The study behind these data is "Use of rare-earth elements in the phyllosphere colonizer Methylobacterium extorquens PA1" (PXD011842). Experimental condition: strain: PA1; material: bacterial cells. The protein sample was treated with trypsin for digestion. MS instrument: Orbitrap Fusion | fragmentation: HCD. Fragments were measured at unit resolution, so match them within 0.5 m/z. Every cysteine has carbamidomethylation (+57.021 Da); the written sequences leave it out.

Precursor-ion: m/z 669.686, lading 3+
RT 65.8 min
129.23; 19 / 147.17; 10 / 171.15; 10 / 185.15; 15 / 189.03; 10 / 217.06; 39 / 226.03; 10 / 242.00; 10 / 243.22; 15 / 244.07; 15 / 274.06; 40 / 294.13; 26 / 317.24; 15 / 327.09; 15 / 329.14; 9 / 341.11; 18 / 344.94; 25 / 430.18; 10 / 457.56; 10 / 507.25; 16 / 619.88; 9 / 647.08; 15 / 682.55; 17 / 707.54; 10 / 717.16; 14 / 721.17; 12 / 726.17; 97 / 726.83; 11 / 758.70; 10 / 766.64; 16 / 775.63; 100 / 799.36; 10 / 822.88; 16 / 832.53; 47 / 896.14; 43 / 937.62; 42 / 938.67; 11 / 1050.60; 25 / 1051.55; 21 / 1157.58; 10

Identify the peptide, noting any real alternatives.
1. TDGALVSANKLDDTVNVFK (confidence 99%)

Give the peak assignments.
147.17 → y1
294.13 → y2
507.25 → y4
707.54 → y6
937.62 → y8
1050.60 → y9
647.08 → y11^2
682.55 → y12^2
726.17 → y13^2
775.63 → y14^2
896.14 → y17^2
217.06 → b2
274.06 → b3
344.94 → b4
327.09 → b4-18
189.03 → a2
430.18 → a5
799.36 → b16-17^2 or b16-18^2
938.67 → y8 13C
1051.55 → y9 13C